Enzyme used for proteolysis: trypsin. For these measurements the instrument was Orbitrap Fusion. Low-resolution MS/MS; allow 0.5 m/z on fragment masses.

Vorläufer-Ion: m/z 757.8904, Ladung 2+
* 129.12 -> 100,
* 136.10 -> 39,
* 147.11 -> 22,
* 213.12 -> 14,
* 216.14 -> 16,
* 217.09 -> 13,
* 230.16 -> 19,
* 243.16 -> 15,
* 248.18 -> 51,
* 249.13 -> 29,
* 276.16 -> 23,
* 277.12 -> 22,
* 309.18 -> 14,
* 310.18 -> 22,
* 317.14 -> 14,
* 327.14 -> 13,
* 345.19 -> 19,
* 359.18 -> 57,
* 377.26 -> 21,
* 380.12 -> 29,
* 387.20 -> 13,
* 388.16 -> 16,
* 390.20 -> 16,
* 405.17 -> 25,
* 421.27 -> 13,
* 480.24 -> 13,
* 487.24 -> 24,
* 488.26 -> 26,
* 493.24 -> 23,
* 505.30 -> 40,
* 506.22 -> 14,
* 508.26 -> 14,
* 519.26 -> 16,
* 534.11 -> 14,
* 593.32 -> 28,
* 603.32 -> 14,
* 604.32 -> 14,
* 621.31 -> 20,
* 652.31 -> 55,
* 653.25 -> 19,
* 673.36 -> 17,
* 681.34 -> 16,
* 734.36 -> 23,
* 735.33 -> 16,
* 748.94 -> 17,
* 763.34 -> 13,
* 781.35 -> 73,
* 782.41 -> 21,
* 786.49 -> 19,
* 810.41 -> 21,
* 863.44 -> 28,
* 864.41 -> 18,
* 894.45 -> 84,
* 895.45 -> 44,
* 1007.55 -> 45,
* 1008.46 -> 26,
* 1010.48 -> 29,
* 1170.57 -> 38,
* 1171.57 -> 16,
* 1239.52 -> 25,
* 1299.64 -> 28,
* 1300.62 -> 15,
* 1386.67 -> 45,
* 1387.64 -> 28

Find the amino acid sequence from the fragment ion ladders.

At charge 2+, a precursor m/z of 757.8904 gives a neutral mass of 1513.766 Da.

y ladder as read from the C-terminus, with water plus a proton (19.018) as the base:
y1 147.11: +128.09 = K/Q
y2 248.18: +101.07 = T
y3 377.26: +129.08 = E
y4 505.30: +128.04 = K/Q
y5 652.31: +147.01 = F
y6 781.35: +129.04 = E
y7 894.45: +113.10 = L/I
y8 1007.55: +113.10 = L/I
y9 1170.57: +163.02 = Y
y10 1299.64: +129.07 = E
y11 1386.67: +87.03 = S
The last y ion falls 128.10 short of MH+, which corresponds to K/Q

b-ion series, N-terminus onward, starting at 1.007 (a proton):
b2 216.14: +215.13 = a gap that may be K/Q + S, or N + T (this step gives no order)
b3 345.19: +129.05 = E
b4 508.26: +163.07 = Y
b5 621.31: +113.05 = L/I
b6 734.36: +113.05 = L/I
b7 863.44: +129.08 = E
b8 1010.48: +147.04 = F

The spectrum is assigned to KSEYLLEFQETK, calculated mass 1513.766 Da. Telling L from I or K from Q takes more than these masses.

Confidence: 99%
Peak annotations: 129.12 y1-H2O, 136.10 Y immonium, 147.11 y1, 216.14 b2, 230.16 y2-H2O, 248.18 y2, 317.14 a3, 327.14 b3-H2O, 345.19 b3, 377.26 y3, 480.24 a4, 487.24 y4-H2O, 488.26 y4-NH3, 505.30 y4, 506.22 y4 M+1, 508.26 b4, 593.32 a5, 603.32 b5-H2O, 604.32 b5-NH3, 621.31 b5, 652.31 y5, 653.25 y5 M+1, 734.36 b6, 748.94 parent-H2O++, 763.34 y6-H2O, 781.35 y6, 782.41 y6 M+1, 863.44 b7, 864.41 b7 M+1, 894.45 y7, 895.45 y7 M+1, 1007.55 y8, 1008.46 y8 M+1, 1010.48 b8, 1170.57 y9, 1171.57 y9 M+1, 1299.64 y10, 1300.62 y10 M+1, 1386.67 y11, 1387.64 y11 M+1